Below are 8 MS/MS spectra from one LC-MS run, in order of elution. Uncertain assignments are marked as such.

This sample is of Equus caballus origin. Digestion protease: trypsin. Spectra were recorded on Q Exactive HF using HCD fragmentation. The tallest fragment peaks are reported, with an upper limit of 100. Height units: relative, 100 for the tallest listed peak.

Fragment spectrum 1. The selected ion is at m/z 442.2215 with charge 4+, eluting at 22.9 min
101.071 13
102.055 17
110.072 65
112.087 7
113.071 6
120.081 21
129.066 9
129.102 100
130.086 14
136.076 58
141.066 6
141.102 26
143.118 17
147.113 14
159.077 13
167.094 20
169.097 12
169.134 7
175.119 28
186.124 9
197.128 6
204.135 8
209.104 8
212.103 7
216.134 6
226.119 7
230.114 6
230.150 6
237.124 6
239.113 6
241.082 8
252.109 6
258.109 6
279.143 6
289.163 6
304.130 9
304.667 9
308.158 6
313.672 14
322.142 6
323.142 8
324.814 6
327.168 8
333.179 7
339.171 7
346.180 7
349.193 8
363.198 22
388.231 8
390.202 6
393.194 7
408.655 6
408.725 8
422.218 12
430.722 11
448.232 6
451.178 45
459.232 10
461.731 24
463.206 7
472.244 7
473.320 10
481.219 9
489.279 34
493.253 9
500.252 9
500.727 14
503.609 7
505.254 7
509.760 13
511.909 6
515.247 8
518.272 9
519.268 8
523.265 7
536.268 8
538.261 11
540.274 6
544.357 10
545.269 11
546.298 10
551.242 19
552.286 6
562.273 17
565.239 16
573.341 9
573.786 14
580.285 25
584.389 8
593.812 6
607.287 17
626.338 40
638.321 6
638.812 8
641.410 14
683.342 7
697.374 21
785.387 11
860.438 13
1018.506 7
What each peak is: 175.119 [y1] | 289.163 [y2] | 388.231 [y3] | 489.279 [y4] | 626.338 [y5] | 313.672 [y5(2+)] | 697.374 [y6] | 349.193 [y6(2+)] | 860.438 [y7] | 430.722 [y7(2+)] | 1018.506 [y9] | 509.760 [y9(2+)] | 545.269 [y10(2+)] | 422.218 [b3] | 493.253 [b4] | 580.285 [b5] | 339.171 [b6(2+)] | 304.667 [y5-H2O(2+)] | 536.268 [y10-H2O(2+)] | 562.273 [b5-H2O] | 552.286 [a5] | 212.103 [AGT-H2O internal] | 226.119 [PAG internal] | 230.114 [AGT internal] | 304.130 [GTY-H2O internal] | 322.142 [GTY internal] | 327.168 [ASPA internal] | 481.219 [QH(cam)AS internal] | 101.071 [Imm-Q] | 110.072 [Imm-H] | 112.087 [Imm-R-NH3] | 136.076 [Imm-Y]
Top hit: VQH(cam)ASPAGTYAHTVNR
Reliability: 0.40
Also possible: (cam)-VQHASPAGTYAHTVNR (prob. 0.30); something else (prob. 0.30)
The peaks do not settle the modification site.
Precursor neutral mass: 1764.857 Da

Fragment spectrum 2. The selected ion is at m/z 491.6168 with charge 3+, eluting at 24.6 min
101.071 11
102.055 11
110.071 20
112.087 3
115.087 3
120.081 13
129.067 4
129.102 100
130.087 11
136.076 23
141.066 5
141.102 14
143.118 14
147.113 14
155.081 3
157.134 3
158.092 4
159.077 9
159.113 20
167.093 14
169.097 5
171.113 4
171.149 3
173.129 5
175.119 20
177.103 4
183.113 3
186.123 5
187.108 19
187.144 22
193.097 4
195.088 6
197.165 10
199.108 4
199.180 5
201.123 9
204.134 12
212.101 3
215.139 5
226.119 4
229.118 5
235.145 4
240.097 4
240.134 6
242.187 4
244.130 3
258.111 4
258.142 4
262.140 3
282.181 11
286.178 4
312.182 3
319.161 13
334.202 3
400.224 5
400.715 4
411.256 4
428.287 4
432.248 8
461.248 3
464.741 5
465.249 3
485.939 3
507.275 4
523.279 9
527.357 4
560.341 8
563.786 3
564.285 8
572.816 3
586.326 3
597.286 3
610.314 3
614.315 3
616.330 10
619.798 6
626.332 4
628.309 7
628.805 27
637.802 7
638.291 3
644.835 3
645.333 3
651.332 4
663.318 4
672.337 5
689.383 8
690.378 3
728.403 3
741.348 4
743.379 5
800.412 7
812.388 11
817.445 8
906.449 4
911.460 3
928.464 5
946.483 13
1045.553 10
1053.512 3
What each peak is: 147.113 [y1] | 319.161 [y2] | 432.248 [y3] | 560.341 [y4] | 689.383 [y5] | 817.445 [y6] | 946.483 [y7] | 1045.553 [y8] | 523.279 [y8(2+)] | 572.816 [y9(2+)] | 616.330 [y10(2+)] | 242.187 [b2] | 428.287 [b4] | 527.357 [b5] | 129.102 [y1-H2O] | 130.087 [y1-NH3] | 800.412 [y6-NH3] | 400.224 [y6-H2O(2+)] | 400.715 [y6-NH3(2+)] | 464.741 [y7-H2O(2+)] | 411.256 [b4-NH3] | 485.939 [p-NH3(3+)] | 286.178 [SVV internal] | 101.071 [Imm-Q] | 102.055 [Imm-E]
Top hit: KLSVVEQEKID(cam)K
Reliability: 0.60
Also possible: KLSVVEQEKIDK(cam) (prob. 0.10); something else (prob. 0.30)
The peaks do not settle the modification site.
Precursor neutral mass: 1471.829 Da

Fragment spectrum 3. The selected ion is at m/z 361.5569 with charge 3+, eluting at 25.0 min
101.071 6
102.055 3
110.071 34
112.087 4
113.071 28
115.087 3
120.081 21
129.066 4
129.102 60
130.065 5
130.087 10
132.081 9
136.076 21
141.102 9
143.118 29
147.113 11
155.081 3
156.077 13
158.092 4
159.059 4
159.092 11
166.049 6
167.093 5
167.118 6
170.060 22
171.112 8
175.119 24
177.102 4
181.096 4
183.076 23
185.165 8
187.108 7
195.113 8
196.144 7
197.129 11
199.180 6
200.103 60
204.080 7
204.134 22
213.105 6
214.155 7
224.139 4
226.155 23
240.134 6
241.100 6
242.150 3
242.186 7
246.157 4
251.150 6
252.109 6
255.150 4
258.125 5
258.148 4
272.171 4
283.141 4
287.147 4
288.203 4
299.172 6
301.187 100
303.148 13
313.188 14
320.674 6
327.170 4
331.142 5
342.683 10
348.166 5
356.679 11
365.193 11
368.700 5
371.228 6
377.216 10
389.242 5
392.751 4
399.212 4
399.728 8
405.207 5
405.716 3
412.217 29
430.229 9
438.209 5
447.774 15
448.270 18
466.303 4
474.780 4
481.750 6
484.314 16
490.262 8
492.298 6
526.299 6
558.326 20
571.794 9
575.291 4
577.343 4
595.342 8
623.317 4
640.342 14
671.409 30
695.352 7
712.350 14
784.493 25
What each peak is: 147.113 [y1] | 430.229 [y3] | 558.326 [y4] | 671.409 [y5] | 784.493 [y6] | 392.751 [y6(2+)] | 492.298 [y8(2+)] | 171.112 [b2] | 299.172 [b3] | 129.102 [y1-H2O] | 130.087 [y1-NH3] | 226.155 [y2-H2O] | 412.217 [y3-H2O] | 447.774 [y7-H2O(2+)] | 448.270 [y7-NH3(2+)] | 143.118 [a2] | 101.071 [Imm-Q]
Top hit: VAQILKE(cam)PK
Reliability: 0.50
Also possible: VAQILKEPK(cam) (prob. 0.10); something else (prob. 0.40)
The peaks do not settle the modification site.
Precursor neutral mass: 1081.649 Da

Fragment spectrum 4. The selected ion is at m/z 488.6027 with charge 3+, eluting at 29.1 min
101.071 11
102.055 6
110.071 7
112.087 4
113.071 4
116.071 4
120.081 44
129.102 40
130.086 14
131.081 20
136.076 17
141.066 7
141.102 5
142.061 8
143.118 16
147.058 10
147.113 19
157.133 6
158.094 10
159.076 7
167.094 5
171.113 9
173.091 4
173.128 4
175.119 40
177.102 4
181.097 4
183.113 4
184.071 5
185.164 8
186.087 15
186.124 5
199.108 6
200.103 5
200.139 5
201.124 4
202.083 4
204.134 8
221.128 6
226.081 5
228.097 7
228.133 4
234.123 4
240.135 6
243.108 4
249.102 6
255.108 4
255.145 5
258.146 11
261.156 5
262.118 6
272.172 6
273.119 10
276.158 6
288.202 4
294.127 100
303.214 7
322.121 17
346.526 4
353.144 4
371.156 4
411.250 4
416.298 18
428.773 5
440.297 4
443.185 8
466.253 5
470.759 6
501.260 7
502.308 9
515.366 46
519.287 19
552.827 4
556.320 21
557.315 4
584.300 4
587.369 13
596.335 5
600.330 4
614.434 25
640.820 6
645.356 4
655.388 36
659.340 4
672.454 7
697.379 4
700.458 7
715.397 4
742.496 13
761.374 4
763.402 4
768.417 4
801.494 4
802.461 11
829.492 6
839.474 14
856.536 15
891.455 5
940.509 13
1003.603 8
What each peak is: 175.119 [y1] | 303.214 [y2] | 416.298 [y3] | 515.366 [y4] | 614.434 [y5] | 742.496 [y6] | 856.536 [y7] | 428.773 [y7(2+)] | 1003.603 [y8] | 502.308 [y8(2+)] | 552.827 [y9(2+)] | 159.076 [b1] | 273.119 [b2] | 158.094 [y1-NH3] | 200.139 [y3-NH3(2+)] | 255.108 [b2-H2O] | 443.185 [b4-H2O] | 131.081 [a1] | 101.071 [Imm-Q] | 112.087 [Imm-R-NH3] | 120.081 [Imm-F]
Top hit: (cam)-TNSTFNQVVLKR
Reliability: 0.90
Also possible: nothing close
Modified residues: carbamidomethylation on the N-terminus
Precursor neutral mass: 1462.786 Da
Order not fixed by the main ion series: none

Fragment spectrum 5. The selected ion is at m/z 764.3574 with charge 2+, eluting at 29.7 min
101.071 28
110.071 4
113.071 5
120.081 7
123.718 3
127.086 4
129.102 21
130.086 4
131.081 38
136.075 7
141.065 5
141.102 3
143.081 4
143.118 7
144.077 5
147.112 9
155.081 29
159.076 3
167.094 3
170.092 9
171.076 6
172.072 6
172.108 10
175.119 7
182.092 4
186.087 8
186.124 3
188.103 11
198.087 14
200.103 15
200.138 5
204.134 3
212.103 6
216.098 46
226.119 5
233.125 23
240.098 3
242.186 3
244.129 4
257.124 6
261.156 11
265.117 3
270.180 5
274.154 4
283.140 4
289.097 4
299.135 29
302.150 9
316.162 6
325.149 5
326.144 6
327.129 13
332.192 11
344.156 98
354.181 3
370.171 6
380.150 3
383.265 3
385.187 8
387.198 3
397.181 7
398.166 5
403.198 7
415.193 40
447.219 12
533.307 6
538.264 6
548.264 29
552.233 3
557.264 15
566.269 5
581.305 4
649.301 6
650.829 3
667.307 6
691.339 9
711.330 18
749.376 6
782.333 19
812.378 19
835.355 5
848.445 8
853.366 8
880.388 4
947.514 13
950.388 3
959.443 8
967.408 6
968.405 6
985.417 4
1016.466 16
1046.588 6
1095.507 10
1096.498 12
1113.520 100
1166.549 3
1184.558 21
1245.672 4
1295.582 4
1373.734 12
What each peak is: 147.112 [y1] | 261.156 [y2] | 332.192 [y3] | 447.219 [y4] | 548.264 [y5] | 711.330 [y6] | 812.378 [y7] | 959.443 [y8] | 1016.466 [y9] | 1113.520 [y10] | 557.264 [y10(2+)] | 1184.558 [y11] | 159.076 [b1] | 216.098 [b2] | 344.156 [b3] | 415.193 [b4] | 129.102 [y1-H2O] | 130.086 [y1-NH3] | 244.129 [y2-NH3] | 1095.507 [y10-H2O] | 1096.498 [y10-NH3] | 1166.549 [y11-H2O] | 1295.582 [y12-NH3] | 198.087 [b2-H2O] | 326.144 [b3-H2O] | 327.129 [b3-NH3] | 397.181 [b4-H2O] | 398.166 [b4-NH3] | 131.081 [a1] | 188.103 [a2] | 316.162 [a3] | 387.198 [a4] | 127.086 [PG-CO internal] | 155.081 [PG internal] | 172.108 [QA-CO internal] | 186.087 [GQ internal] | 200.103 [QA internal] | 226.119 [APG internal] | 257.124 [GQA internal] | 265.117 [TY internal] | 302.150 [PGF internal] | 403.198 [PGFT internal] | 667.307 [PGFTYT internal] | 101.071 [Imm-Q] | 120.081 [Imm-F] | 136.075 [Imm-Y]
Top hit: (cam)-TGQAPGFTYTDANK
Reliability: 0.75
Also possible: something else (prob. 0.25)
Precursor neutral mass: 1526.700 Da

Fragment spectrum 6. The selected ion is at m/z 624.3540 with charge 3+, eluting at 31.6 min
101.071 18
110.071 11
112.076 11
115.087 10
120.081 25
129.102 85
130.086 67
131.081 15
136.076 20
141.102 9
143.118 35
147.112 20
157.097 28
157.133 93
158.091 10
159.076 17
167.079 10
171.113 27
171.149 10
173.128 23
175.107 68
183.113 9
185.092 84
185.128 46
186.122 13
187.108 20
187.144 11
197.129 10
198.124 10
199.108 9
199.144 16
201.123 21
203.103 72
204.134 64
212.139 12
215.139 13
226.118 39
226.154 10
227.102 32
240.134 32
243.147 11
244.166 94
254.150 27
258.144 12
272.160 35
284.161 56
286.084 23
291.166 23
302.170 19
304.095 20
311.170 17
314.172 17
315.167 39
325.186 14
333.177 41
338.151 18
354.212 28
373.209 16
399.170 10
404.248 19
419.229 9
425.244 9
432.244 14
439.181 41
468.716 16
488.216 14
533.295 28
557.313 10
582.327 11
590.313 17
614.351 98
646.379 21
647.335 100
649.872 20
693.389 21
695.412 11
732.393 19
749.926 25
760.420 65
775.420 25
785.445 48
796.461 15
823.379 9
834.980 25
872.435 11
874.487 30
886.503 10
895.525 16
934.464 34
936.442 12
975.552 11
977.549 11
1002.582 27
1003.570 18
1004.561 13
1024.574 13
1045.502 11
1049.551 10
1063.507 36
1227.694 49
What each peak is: 147.112 [y1] | 333.177 [y2] | 432.244 [y3] | 533.295 [y4] | 646.379 [y5] | 775.420 [y6] | 874.487 [y7] | 1002.582 [y8] | 1227.694 [y10] | 614.351 [y10(2+)] | 649.872 [y11(2+)] | 693.389 [y12(2+)] | 749.926 [y13(2+)] | 785.445 [y14(2+)] | 834.980 [y15(2+)] | 203.103 [b2] | 302.170 [b3] | 373.209 [b4] | 129.102 [y1-H2O] | 130.086 [y1-NH3] | 315.167 [y2-H2O] | 258.144 [y4-H2O(2+)] | 557.313 [y9-NH3(2+)] | 185.092 [b2-H2O] | 284.161 [b3-H2O] | 175.107 [a2] | 254.150 [TVA-H2O internal] | 272.160 [TVA internal] | 354.212 [PQK internal] | 582.327 [PQKVE internal] | 695.412 [PQKVEL internal] | 101.071 [Imm-Q]
Top hit: TTVALSAPQKVELTVE(cam)K
Reliability: 0.75
Also possible: something else (prob. 0.25)
Precursor neutral mass: 1870.040 Da

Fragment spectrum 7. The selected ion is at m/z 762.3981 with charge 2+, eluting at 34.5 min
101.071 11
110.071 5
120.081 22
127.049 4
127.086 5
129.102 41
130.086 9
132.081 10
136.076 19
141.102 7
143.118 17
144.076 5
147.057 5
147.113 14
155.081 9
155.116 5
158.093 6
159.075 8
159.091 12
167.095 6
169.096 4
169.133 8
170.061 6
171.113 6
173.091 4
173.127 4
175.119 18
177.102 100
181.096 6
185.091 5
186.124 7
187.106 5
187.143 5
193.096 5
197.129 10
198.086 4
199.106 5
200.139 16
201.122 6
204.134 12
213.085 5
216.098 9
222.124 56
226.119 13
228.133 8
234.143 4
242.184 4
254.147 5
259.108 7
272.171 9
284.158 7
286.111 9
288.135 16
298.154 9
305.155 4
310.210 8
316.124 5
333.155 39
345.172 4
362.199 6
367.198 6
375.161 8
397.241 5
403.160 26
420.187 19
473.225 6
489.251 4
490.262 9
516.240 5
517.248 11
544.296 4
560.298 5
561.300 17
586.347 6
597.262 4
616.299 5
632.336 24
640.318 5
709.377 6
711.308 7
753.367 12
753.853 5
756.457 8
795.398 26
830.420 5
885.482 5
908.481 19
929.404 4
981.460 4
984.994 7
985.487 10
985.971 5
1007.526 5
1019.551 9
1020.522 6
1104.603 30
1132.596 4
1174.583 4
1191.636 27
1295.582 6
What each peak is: 147.113 [y1] | 234.143 [y2] | 362.199 [y3] | 490.262 [y4] | 561.300 [y5] | 632.336 [y6] | 795.398 [y7] | 908.481 [y8] | 1104.603 [y10] | 1191.636 [y11] | 333.155 [b2] | 420.187 [b3] | 129.102 [y1-H2O] | 130.086 [y1-NH3] | 345.172 [y3-NH3] | 544.296 [y10-NH3(2+)] | 403.160 [b3-NH3] | 177.102 [a1] | 169.133 [PV-CO internal] | 185.091 [SP internal] | 197.129 [PV internal] | 198.086 [QS-H2O internal] | 216.098 [QS internal] | 284.158 [SPV internal] | 310.210 [PVL internal] | 397.241 [SPVL internal] | 101.071 [Imm-Q] | 120.081 [Imm-F] | 136.076 [Imm-Y]
Top hit: (cam)-FQSPVLYAAQQSK
Reliability: 0.70
Also possible: something else (prob. 0.30)
Precursor neutral mass: 1522.782 Da

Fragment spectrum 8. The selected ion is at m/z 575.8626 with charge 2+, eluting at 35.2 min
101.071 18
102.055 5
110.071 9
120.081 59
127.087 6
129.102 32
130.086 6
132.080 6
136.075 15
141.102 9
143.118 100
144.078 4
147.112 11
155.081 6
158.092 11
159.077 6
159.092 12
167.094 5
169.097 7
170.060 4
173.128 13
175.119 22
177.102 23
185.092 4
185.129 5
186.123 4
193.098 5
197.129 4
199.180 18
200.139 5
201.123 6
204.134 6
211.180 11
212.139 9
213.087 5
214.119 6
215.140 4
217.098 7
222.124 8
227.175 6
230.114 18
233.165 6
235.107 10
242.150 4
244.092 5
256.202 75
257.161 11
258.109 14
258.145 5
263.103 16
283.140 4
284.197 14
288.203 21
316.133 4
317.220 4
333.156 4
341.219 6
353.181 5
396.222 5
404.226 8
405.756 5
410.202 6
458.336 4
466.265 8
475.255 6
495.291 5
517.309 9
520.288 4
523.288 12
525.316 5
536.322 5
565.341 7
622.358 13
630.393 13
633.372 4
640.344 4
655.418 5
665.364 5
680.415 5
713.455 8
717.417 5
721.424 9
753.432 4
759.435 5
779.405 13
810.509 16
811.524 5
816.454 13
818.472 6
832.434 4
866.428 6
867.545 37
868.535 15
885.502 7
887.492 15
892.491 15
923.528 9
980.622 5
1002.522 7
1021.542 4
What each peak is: 147.112 [y1] | 458.336 [y4] | 713.455 [y7] | 810.509 [y8] | 405.756 [y8(2+)] | 867.545 [y9] | 980.622 [y10] | 284.197 [b2] | 341.219 [b3] | 622.358 [b6] | 129.102 [y1-H2O] | 130.086 [y1-NH3] | 517.309 [b5-H2O] | 143.118 [a1] | 256.202 [a2] | 353.181 [PPSA internal] | 466.265 [PPSAI internal]
Top hit: (cam)-LIGPPSAIVVK
Reliability: 0.80
Also possible: something else (prob. 0.20)
Precursor neutral mass: 1149.711 Da